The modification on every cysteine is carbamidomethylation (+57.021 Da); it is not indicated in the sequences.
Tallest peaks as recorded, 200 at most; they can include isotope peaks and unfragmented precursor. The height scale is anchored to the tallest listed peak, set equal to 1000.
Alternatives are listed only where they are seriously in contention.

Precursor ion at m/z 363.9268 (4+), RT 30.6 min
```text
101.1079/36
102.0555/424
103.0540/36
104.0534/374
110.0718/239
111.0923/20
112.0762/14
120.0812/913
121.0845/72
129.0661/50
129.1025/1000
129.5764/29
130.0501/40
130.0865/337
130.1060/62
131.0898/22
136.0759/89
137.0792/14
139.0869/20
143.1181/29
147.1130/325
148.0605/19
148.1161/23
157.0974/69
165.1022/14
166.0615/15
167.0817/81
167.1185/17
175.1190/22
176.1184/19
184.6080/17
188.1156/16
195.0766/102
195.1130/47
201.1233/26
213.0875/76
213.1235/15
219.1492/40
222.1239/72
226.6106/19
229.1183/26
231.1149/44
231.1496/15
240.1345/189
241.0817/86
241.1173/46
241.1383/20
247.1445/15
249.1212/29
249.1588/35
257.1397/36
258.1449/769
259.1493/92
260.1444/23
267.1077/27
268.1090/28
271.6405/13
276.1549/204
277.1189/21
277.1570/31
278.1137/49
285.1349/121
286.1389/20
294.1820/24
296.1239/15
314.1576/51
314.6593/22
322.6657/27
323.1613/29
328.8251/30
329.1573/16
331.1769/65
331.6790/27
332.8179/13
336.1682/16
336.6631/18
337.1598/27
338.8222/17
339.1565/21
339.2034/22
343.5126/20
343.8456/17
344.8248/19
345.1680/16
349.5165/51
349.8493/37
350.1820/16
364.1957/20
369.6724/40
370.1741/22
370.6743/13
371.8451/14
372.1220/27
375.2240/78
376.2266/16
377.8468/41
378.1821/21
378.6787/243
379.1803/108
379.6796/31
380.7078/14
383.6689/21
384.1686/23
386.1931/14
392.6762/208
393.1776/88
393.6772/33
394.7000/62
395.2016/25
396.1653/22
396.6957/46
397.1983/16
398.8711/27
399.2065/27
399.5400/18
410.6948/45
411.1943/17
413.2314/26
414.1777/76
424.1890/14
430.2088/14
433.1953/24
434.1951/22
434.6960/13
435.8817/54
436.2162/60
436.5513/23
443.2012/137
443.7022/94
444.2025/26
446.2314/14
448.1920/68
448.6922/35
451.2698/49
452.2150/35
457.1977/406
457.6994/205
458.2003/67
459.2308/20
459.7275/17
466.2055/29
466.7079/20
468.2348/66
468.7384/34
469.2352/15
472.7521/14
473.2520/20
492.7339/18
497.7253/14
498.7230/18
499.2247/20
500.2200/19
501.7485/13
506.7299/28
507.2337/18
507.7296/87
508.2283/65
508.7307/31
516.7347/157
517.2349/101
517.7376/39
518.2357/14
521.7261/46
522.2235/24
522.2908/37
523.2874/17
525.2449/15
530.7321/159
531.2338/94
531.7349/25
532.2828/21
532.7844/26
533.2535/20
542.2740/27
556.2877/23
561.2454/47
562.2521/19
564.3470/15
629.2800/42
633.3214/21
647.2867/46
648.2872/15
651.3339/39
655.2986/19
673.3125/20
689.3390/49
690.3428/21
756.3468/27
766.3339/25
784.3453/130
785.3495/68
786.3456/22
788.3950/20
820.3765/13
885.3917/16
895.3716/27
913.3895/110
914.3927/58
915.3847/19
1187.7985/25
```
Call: EEMKFHEFVEK (prob. 99%)
PTMs: none
Monoisotopic mass: 1451.6755 Da
Taxon: Homo sapiens
Matched peaks: imm K 101.1079 | a1 102.0555 | imm M 104.0534 | imm H 110.0718 | imm F 120.0812 | imm F M+1 121.0845 | y1-H2O 129.1025 | y2-H2O++ 129.5764 | y1-NH3 130.0865 | y1-NH3 M+1 131.0898 | y1 147.1130 | y1 M+1 148.1161 | y3++ 188.1156 | int(VE-CO) 201.1233 | int(FV-CO) 219.1492 | int(VE) 229.1183 | b2-H2O 241.0817 | int(FV) 247.1445 | int(EF-CO) 249.1212 | int(FH-CO) 257.1397 | y2-H2O 258.1449 | y2-H2O M+1 259.1493 | int(MK) 260.1444 | int(HE) 267.1077 | y2 276.1549 | int(EF) 277.1189 | y2 M+1 277.1570 | int(FH) 285.1349 | int(FH) M+1 286.1389 | b3-H2O 372.1220 | y3 375.2240 | y3 M+1 376.2266 | b6-H2O++ 392.6762 | b6-H2O++ M+1 393.1776 | b6-H2O++ M+2 393.6772 | y6++ 394.7000 | y6++ M+1 395.2016 | int(FHE-H2O) 396.1653 | y9+++ 398.8711 | y9+++ M+1 399.2065 | y9+++ M+2 399.5400 | int(KFH) 413.2314 | int(FHE) 414.1777 | b7-H2O++ 457.1977 | b7-H2O++ M+1 457.6994 | b7-H2O++ M+2 458.2003 | y7-H2O++ 459.2308 | b7++ 466.2055 | b7++ M+1 466.7079 | y7++ 468.2348 | y7++ M+1 468.7384 | b4-H2O 500.2200 | y4 522.2908 | b8-H2O++ 530.7321 | b8-H2O++ M+1 531.2338 | b8-H2O++ M+2 531.7349 | y8++ 532.2828 | y8++ M+1 532.7844 | int(KFHE) 542.2740 | int(FHEF) 561.2454 | int(FHEF) M+1 562.2521 | y5-H2O 633.3214 | b5-H2O 647.2867 | b5-H2O M+1 648.2872 | y5 651.3339 | b6-H2O 784.3453 | b6-H2O M+1 785.3495 | b6-H2O M+2 786.3456 | y6 788.3950 | b7-H2O 913.3895 | b7-H2O M+1 914.3927

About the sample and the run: Sample species: Homo sapiens. The sample: strain: HEK293T; medium: DMEM with 10% fetal calf serum and 2 mM glutamine; method: Q Exactive, HCD, label-free. enzyme=trypsin. These are HCD spectra.